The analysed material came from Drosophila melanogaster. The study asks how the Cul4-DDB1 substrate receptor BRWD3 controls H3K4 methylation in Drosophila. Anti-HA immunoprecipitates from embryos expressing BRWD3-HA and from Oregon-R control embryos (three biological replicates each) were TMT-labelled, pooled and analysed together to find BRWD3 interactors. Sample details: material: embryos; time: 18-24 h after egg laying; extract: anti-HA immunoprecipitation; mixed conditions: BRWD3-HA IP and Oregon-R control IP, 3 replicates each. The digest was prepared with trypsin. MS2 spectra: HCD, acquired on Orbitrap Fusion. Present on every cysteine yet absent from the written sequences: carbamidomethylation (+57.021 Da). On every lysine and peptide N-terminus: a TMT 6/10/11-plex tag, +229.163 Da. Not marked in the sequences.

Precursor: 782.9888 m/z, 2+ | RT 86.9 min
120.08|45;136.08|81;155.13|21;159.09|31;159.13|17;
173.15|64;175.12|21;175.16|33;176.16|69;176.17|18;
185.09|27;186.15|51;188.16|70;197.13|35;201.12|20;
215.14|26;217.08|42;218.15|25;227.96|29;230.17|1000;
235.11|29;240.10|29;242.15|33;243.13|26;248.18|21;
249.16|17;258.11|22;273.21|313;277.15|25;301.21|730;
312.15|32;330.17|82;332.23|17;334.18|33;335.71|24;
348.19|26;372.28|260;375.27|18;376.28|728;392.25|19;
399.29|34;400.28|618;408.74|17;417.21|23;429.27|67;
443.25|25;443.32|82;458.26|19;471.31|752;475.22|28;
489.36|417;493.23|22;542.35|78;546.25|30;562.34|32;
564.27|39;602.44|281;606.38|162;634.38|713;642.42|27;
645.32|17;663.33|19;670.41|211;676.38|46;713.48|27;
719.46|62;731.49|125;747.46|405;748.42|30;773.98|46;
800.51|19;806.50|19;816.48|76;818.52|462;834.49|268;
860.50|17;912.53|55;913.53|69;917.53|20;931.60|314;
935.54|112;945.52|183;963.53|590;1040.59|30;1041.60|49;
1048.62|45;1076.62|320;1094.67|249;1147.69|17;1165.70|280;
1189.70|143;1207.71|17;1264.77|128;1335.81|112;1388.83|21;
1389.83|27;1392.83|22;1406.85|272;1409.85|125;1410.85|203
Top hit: AVAYLSEIIK (99%)
Mods: only the fixed ones; Precursor error: -0.7 ppm; Matched intensity: 81%; Bonds covered: 9 of 9; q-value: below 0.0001; Protein: Drosophila dodeca-satellite protein 1 (Dp1, Q9U982); Protein's organism: Drosophila melanogaster; Measured neutral mass: 1563.963 Da; Residues whose order the peaks leave open: none
Explained peaks:
  376.28 y1
  489.36 y2
  602.44 y3
  731.49 y4
  818.52 y5
  931.60 y6
  1094.67 y7
  1165.70 y8
  1264.77 y9
  301.21 b1
  400.28 b2
  471.31 b3
  634.38 b4
  747.46 b5
  834.49 b6
  963.53 b7
  1076.62 b8
  1189.70 b9
  713.48 y4-H2O
  800.51 y5-H2O
  1147.69 y8-H2O
  816.48 b6-H2O
  945.52 b7-H2O
  273.21 a1
  372.28 a2
  443.32 a3
  606.38 a4
  719.46 a5
  806.50 a6
  935.54 a7
  1048.62 a8
  773.98 precursor-H2O 2+
  201.12 int LS
  215.14 int EI-CO
  217.08 int SE
  235.11 int AY
  243.13 int EI
  249.16 int YL-CO
  277.15 int YL
  312.15 int LSE-H2O
  330.17 int LSE
  334.18 int VAY
  348.19 int AYL
  443.25 int LSEI
  493.23 int YLSE
  136.08 immonium Y
  230.17 cleaved tag